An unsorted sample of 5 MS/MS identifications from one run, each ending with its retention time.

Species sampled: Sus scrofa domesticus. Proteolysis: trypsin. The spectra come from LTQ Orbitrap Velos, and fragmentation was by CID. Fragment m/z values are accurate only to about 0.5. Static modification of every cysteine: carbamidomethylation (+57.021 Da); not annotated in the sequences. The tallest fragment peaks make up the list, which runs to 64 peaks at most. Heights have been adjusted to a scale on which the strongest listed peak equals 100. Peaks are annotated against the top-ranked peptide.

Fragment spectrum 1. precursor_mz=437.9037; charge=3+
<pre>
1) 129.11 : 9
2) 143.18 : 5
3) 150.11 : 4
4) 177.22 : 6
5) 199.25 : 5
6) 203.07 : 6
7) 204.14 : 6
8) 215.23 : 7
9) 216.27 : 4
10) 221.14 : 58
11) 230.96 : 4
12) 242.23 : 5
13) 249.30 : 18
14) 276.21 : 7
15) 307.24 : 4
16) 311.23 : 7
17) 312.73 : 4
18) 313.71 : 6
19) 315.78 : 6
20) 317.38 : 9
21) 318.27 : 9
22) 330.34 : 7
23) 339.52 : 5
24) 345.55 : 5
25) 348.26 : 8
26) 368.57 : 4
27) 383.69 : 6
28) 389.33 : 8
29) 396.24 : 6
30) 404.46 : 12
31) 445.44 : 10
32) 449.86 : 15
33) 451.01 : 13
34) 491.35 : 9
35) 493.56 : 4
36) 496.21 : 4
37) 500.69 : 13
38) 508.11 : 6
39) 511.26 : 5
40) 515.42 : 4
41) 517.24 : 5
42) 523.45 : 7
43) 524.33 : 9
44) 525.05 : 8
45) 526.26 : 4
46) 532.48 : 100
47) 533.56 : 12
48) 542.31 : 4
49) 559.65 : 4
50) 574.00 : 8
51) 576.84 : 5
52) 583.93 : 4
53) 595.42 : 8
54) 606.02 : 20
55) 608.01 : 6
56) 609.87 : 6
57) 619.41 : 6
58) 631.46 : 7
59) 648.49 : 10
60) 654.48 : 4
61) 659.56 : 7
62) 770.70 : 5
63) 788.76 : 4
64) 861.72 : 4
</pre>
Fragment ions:
  317.38 y3 +LGK
  445.44 y4 +K
  659.56 y6 +TL
  330.34 y6^2+
  532.48 y9^2+ +M[+15.9949]QE
  606.02 y10^2+ +F
  404.46 y10^3+
  249.30 b2 +TF
  396.24 b3 +M[+15.9949]
  524.33 b4 +Q
  129.11 y1-H2O
  449.86 y8-H2O^2+
  318.27 b5-H2O^2+
  221.14 a2
Putative peptide: TFM[+15.9949]QETLKLGK
Estimated confidence: 0.99
RT: 33.7 min

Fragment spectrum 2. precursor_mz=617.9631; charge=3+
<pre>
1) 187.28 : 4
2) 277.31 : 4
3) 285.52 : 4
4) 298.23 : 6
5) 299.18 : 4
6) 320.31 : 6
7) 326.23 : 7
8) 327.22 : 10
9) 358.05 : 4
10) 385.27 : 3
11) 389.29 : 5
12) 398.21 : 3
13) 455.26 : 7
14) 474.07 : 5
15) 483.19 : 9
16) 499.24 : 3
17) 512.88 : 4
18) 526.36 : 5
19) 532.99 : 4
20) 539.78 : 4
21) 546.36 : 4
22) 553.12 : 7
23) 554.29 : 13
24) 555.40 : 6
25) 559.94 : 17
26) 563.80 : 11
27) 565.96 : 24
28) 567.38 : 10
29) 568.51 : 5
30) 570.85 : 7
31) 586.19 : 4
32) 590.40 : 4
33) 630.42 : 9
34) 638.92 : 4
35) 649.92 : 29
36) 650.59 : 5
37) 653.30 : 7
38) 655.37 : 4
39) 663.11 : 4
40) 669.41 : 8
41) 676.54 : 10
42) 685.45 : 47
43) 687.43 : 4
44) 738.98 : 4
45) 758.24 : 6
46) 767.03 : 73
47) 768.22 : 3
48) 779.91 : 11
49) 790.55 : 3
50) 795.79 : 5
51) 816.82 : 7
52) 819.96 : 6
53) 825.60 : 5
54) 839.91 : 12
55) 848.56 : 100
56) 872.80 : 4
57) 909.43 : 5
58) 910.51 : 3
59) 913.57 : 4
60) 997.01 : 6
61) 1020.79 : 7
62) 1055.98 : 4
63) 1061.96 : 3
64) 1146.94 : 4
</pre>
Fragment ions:
  630.42 y5
  563.80 y8^2+ +YWM[+15.9949]
  649.92 y10^2+ +TA
  685.45 y11^2+ +A
  767.03 y12^2+ +Y
  848.56 y13^2+ +Y
  565.96 y13^3+
  320.31 b3 +GVY
  483.19 b4 +Y
  554.29 b5 +A
  655.37 b6 +T
  676.54 y11-H2O^2+
  555.40 b5 13C
Putative peptide: GVYYATAYWM[+15.9949]PTEKR
Estimated confidence: 0.99
RT: 47.8 min

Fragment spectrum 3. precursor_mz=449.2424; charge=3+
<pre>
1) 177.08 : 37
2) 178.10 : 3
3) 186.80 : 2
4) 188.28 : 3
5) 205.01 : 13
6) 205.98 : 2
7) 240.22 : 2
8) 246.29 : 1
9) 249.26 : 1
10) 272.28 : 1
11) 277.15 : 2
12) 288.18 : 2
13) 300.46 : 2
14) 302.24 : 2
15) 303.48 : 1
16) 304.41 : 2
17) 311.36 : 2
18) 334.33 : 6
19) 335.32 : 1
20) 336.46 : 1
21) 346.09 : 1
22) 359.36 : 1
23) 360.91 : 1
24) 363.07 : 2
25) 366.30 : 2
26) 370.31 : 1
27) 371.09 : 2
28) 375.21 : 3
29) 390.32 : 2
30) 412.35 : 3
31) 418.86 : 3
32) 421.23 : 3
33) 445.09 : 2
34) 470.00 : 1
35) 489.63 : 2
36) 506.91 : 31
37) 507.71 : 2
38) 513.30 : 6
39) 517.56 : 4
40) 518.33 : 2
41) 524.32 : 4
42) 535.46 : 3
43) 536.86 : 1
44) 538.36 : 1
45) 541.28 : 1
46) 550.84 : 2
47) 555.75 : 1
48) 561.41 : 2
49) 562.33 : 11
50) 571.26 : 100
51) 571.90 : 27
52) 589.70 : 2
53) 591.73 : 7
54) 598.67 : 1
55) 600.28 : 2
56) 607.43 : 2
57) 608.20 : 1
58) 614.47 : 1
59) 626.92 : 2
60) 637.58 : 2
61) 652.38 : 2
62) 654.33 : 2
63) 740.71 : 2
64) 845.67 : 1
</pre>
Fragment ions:
  561.41 y4
  506.91 y9^2+
  571.26 y10^2+ +E
  205.01 b2 +GF
  334.33 b3 +E
  562.33 y10-H2O^2+
  177.08 a2
Putative peptide: GFELPAGIEREK
Estimated confidence: 0.99
RT: 45.3 min

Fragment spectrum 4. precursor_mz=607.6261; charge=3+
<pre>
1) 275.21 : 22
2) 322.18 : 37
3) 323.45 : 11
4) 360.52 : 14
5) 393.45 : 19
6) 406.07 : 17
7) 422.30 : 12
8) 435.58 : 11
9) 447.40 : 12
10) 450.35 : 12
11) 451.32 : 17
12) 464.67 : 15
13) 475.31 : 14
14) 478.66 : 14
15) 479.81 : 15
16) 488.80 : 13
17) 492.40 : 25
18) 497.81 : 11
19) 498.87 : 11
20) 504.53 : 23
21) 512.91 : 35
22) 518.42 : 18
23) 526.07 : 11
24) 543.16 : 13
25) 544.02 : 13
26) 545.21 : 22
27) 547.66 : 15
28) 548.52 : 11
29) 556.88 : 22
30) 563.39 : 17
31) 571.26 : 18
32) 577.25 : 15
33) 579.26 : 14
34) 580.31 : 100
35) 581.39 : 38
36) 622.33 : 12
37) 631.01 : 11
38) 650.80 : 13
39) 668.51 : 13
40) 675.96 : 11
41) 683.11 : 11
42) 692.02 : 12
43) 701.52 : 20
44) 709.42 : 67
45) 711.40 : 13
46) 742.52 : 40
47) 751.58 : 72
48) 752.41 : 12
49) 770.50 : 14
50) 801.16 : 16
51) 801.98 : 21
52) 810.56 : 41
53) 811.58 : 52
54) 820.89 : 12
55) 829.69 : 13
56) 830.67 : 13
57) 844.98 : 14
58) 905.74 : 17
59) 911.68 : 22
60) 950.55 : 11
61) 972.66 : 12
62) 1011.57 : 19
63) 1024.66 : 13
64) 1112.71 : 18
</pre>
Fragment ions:
  322.18 y2 +FR
  451.32 y3 +E
  580.31 y4 +E
  709.42 y5 +E
  810.56 y6 +T
  751.58 y12^2+
  801.16 y13^2+ +V
  829.69 y14^2+ +G
  275.21 b5^2+
  1011.57 b9
  1112.71 b10 +T
  556.88 b10^2+
  563.39 y9^2+ or y4-NH3
  581.39 y4 13C
Putative peptide: YGVTKFSDLTEEEFR
Estimated confidence: 0.99
RT: 55.6 min

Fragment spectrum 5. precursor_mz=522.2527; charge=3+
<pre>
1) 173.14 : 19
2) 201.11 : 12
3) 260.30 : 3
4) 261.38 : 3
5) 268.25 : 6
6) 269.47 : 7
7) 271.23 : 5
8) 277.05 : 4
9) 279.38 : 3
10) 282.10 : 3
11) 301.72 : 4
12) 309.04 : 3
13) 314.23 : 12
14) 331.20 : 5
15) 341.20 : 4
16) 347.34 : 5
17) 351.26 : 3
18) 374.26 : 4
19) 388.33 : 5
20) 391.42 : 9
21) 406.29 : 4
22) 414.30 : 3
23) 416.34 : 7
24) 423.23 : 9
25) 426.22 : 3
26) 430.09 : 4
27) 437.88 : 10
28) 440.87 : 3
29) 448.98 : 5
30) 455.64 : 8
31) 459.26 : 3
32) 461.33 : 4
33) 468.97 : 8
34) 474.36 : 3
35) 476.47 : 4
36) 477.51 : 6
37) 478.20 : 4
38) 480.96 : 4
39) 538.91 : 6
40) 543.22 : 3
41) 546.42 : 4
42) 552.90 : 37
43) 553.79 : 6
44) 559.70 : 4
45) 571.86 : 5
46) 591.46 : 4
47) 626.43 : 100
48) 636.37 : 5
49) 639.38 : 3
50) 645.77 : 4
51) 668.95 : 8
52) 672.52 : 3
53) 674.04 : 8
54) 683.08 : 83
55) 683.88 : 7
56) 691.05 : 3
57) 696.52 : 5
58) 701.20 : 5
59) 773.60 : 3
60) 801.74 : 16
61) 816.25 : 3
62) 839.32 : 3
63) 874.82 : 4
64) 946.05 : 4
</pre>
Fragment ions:
  406.29 y4
  636.37 y6 +DD
  437.88 y8^2+ +TH
  552.90 y10^2+ +MV
  626.43 y11^2+ +F
  683.08 y12^2+ +L
  455.64 y12^3+
  201.11 b2 +SL
  314.23 b3 +L
  461.33 b4 +F
  331.20 y3-H2O
  674.04 y12-H2O^2+
  173.14 a2
Putative peptide: SLLFMVTHDDGSSR
Estimated confidence: 0.99
RT: 54.9 min